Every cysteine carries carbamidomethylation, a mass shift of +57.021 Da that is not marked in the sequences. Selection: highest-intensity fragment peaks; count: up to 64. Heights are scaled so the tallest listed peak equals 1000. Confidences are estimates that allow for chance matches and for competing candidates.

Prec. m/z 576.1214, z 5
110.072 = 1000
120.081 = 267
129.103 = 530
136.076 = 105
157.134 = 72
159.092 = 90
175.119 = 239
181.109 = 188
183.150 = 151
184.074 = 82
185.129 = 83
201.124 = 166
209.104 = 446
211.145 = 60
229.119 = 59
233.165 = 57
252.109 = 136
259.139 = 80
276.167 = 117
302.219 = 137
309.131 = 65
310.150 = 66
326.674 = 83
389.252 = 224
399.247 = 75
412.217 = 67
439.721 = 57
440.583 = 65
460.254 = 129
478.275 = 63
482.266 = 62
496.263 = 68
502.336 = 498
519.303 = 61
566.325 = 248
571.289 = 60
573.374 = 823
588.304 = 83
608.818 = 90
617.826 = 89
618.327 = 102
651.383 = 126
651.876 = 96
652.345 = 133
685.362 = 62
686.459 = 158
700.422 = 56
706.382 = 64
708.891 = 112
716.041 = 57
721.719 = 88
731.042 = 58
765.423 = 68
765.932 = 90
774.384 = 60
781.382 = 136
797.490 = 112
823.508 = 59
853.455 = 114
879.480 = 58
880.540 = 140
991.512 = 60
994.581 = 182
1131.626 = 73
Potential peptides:
- HATKVDEPIKDILDGIHNGHIALLTR: near certain
Mods: none
Backbone bonds with an ion: 21 of 25
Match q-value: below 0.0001
Protein: Fatty acid synthase subunit beta (cel-2, V5IMJ4)
Location: 1076-1101
Order taken from the database: H1-A2, K4-D6, G15-I16
Matched peaks: 175.119 -> y1 | 276.167 -> y2 | 389.252 -> y3 | 502.336 -> y4 | 573.374 -> y5 | 686.459 -> y6 | 823.508 -> y7 | 880.540 -> y8 | 994.581 -> y9 | 1131.626 -> y10 | 566.325 -> y10(2+) | 651.383 -> y12(2+) | 708.891 -> y13(2+) | 765.423 -> y14(2+) | 879.480 -> y16(2+) | 209.104 -> b2 | 310.150 -> b3 | 652.345 -> b6 | 326.674 -> b6(2+) | 781.382 -> b7 | 439.721 -> b8(2+) | 991.512 -> b9 | 496.263 -> b9(2+) | 617.826 -> b11(2+) | 412.217 -> b11(3+) | 685.362 -> b19(3+) | 731.042 -> b20(3+) | 259.139 -> y2-17 | 519.303 -> b5-18 | 608.818 -> b11-18(2+) | 181.109 -> a2 | 157.134 -> int IA-28 | 183.150 -> int PI-28 | 185.129 -> int IA | 201.124 -> int DI-28 | 211.145 -> int PI | 229.119 -> int DI | 252.109 -> int HN | 309.131 -> int HNG | 110.072 -> immonium H | 618.327 -> b11(2+) iso1

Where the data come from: Source species: Neurospora crassa. Digestion: trypsin. Data were collected on Q Exactive.